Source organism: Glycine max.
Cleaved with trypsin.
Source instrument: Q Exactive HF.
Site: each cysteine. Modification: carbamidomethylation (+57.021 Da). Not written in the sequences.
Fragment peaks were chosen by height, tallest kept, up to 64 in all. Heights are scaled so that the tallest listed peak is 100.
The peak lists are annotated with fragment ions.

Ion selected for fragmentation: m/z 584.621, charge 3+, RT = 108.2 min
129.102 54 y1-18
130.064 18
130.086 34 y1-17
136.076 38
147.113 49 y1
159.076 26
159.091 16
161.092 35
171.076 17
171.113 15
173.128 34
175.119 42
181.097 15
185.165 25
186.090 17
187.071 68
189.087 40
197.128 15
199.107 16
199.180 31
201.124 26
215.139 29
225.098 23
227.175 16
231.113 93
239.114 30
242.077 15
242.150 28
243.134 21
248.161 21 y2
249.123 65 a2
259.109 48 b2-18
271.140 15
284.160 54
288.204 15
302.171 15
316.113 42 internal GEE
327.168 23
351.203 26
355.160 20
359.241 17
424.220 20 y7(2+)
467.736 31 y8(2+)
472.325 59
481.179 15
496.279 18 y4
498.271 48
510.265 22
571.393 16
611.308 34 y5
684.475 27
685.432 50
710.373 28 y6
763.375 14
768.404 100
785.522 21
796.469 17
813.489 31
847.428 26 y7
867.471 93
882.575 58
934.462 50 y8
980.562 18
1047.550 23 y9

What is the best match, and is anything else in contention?
EFGEELISHVDTFTK
Match confidence: near certain, 99%